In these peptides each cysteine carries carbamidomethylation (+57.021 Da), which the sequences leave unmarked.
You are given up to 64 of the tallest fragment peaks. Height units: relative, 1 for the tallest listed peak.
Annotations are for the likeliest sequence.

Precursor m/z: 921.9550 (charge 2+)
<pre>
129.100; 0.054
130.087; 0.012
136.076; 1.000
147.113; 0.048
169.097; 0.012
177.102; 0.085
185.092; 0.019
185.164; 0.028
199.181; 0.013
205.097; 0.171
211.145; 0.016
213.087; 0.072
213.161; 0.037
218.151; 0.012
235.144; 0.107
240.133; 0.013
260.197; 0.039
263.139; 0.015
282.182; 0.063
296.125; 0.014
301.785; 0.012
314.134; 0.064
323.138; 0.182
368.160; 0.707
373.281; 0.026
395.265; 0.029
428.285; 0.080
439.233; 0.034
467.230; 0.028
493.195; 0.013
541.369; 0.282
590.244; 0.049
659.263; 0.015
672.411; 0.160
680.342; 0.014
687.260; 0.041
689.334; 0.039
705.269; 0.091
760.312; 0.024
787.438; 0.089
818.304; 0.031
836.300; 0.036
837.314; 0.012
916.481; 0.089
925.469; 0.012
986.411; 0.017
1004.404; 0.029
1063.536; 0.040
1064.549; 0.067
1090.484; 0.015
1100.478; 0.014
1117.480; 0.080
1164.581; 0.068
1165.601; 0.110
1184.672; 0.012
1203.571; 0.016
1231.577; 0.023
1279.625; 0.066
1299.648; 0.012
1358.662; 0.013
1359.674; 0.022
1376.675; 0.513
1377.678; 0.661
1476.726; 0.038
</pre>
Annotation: imm. Y (136.08); b3 (368.16); y12+i (1377.68); y12 (1376.68); y5 (541.37); b2 (205.10); y6 (672.41); internal YV-28 (235.14); internal PDTFED (705.27); y8 (916.48); y7 (787.44); a2 (177.10); internal PD (213.09); y11 (1279.63); internal PDT (314.13); internal PAL (282.18); internal PDTFE (590.24); y1 (147.11); y2 (260.20); a4 (439.23); internal PALL (395.27); b4 (467.23); y3 (373.28); internal PD-28 (185.09); internal YV (263.14); internal PDT-18 (296.13); y12-18 (1358.66); internal DTFE (493.20); y1-17 (130.09); internal PA (169.10)
Potential peptides:
- GFYVPDTFEDMPALLK (prob. 0.99)
Modified residues: none; Calculated mass: 1841.8910 Da; Precursor mass error: +2.4 ppm; Matched intensity: 79%; Bond coverage: 11 of 15; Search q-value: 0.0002; Protein match: ATP citrate synthase (acl1, A0A8S8ZNB4); Position in protein: 343-358; Species: Sordaria macrospora; Measured neutral mass: 1841.895 Da; Termini: one end was not made by the enzyme; Residues the ladder does not order: G1-F2, D6-F8, P12-A13

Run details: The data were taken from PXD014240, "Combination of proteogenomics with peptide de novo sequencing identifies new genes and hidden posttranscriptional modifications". The sample was sourced from Sordaria macrospora. Sample details: strain: R19027 (wild type); genotype: wild type; genome: PRJNA391581; material: mycelium; time: 7 days; medium: BMM liquid medium; method: trypsin digestion, pH 8. Digestion was done with trypsin.